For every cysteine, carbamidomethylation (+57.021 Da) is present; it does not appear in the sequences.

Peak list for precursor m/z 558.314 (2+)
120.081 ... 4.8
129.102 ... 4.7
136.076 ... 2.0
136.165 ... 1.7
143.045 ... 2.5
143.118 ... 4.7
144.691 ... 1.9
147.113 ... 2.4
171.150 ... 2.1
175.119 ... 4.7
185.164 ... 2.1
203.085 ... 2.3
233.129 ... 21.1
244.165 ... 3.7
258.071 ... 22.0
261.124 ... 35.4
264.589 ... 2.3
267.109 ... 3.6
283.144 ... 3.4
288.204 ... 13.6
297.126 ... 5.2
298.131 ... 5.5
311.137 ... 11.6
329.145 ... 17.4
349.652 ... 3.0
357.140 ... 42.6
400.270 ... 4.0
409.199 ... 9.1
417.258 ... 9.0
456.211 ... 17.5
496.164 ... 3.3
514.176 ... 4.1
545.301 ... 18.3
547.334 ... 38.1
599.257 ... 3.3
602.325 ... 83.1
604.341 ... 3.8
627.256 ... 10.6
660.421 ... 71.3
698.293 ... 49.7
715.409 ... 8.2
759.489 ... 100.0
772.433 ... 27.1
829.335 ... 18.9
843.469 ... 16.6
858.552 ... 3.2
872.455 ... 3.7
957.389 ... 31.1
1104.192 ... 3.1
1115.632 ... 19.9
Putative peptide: [Formyl]-NDVVLFRPK
Chance of being right: 90%
Close rivals: none
Formula: C51H82N14O14
Explained intensity: 44%
Assignments: 759.49 [y6], 660.42 [y5], 357.14 [b3], 547.33 [y4], 258.07 [b2], 456.21 [b4], 329.15 [a3], 417.26 [internal LFR], 120.08 [imm(F)], 129.10 [y1-H2O], 400.27 [y3], 244.17 [y2], 872.46 [b7], 858.55 [y7], 143.05 [b1], 147.11 [y1]

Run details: The study's record names Spodoptera frugiperda and Trichoplusia ni. Conditions of this sample: strain: High Five; material: cells; extract: tryptic peptides, high pH reversed-phase prefractionated; method: MaxQuant Andromeda peak list, HCD FTMS. For digestion, trypsin was used. Charge deconvolution was applied to those fragments whose charge was readable.